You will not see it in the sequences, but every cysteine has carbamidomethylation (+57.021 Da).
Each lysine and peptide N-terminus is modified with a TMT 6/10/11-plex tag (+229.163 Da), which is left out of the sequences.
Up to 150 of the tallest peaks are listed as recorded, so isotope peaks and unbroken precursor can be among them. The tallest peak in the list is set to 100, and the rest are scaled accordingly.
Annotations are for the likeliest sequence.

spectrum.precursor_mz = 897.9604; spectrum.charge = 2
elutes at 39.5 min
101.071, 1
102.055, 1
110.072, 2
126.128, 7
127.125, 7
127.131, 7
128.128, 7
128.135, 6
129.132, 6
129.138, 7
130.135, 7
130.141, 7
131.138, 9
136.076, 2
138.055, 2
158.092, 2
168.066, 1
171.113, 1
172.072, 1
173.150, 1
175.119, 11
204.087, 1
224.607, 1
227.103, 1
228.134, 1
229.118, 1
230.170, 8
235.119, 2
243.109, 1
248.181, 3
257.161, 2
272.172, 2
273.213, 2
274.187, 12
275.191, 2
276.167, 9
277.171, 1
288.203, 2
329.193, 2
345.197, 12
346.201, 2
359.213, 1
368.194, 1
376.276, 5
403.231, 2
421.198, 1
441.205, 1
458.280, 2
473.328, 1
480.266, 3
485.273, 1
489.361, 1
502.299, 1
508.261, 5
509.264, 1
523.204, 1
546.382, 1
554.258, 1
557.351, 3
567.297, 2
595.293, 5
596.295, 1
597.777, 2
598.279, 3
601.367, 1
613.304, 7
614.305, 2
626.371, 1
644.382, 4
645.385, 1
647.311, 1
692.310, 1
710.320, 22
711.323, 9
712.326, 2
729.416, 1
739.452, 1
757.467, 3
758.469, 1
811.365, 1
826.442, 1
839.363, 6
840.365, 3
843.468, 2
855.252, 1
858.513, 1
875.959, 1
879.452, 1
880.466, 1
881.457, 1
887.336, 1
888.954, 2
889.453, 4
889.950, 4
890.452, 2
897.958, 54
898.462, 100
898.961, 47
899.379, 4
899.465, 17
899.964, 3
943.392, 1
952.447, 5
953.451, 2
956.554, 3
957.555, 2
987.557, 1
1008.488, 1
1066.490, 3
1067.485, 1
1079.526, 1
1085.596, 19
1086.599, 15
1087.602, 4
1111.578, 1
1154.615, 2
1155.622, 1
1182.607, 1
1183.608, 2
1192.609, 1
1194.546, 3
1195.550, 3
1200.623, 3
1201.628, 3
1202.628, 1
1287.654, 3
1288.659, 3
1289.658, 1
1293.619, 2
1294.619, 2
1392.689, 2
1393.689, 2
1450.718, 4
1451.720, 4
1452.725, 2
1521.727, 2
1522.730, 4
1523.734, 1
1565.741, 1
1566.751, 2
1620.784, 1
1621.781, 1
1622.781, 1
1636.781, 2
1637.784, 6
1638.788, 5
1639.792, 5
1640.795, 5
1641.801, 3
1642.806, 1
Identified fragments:
* 175.119 = y1
* 274.187 = y2
* 403.231 = y3
* 502.299 = y4
* 601.367 = y5
* 843.468 = y7
* 956.554 = y8
* 1085.596 = y9
* 1200.623 = y10
* 1287.654 = y11
* 1450.718 = y12
* 345.197 = b1
* 508.261 = b2
* 595.293 = b3
* 710.320 = b4
* 839.363 = b5
* 952.447 = b6
* 1066.490 = b7
* 1194.546 = b8
* 1293.619 = b9
* 1392.689 = b10
* 1521.727 = b11
* 1620.784 = b12
* 158.092 = y1-NH3
* 257.161 = y2-NH3
* 485.273 = y4-NH3
* 826.442 = y7-NH3
* 1182.607 = y10-H2O
* 692.310 = b4-H2O
* 480.266 = a2
* 567.297 = a3
* 811.365 = a5
* 888.954 = precursor-H2O^2
* 889.453 = precursor-NH3^2
* 897.958 = precursor^2
* 228.134 = internal IN
* 229.118 = internal VE
* 243.109 = internal NQ
* 101.071 = immonium Q
* 102.055 = immonium E
* 136.076 = immonium Y
* 230.170 = tag ion
* 126.128 = reporter
* 127.125 = reporter
* 127.131 = reporter
* 128.128 = reporter
* 128.135 = reporter
* 129.132 = reporter
* 129.138 = reporter
* 130.135 = reporter
* 130.141 = reporter
* 131.138 = reporter
* 275.191 = y2 M+1
* 346.201 = b1 M+1
* 509.264 = b2 M+1
* 596.295 = b3 M+1
* 711.323 = b4 M+1
* 712.326 = b4 M+2
* 840.365 = b5 M+1
* 889.950 = precursor-NH3^2 M+1
* 890.452 = precursor-NH3^2 M+2
* 898.462 = precursor^2 M+1
* 898.961 = precursor^2 M+2
* 899.465 = precursor^2 M+3
* 953.451 = b6 M+1
* 957.555 = y8 M+1
* 1067.485 = b7 M+1
* 1086.599 = y9 M+1
* 1087.602 = y9 M+2
* 1195.550 = b8 M+1
* 1201.628 = y10 M+1
* 1202.628 = y10 M+2
* 1288.659 = y11 M+1
* 1289.658 = y11 M+2
* 1294.619 = b9 M+1
* 1393.689 = b10 M+1
* 1451.720 = y12 M+1
* 1452.725 = y12 M+2
* 1522.730 = b11 M+1
* 1523.734 = b11 M+2
* 1621.781 = b12 M+1
* 1622.781 = b12 M+2
Proposed peptides:
1) DYSDEINQVVEVR - confident, 99%
Mods: only the fixed ones; Chemical formula: C74[13C]4H124N19[15N]O28; Calculated monoisotopic mass: 1793.8998 Da; Error: +3.6 ppm; Matched intensity: 79%; Bond coverage: 12 of 12; From protein: Pregnancy zone protein (Pzp, Q61838); Position in protein: 728-740; Measured neutral mass: 1793.906 Da; Residues the ladder does not order: none

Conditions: Sampled organism(s): Mus musculus. The sample: strain: NOD; fraction: HiRIEF fraction 01. enzyme=trypsin. Note that the data were acquired on Q Exactive HF with HCD fragmentation.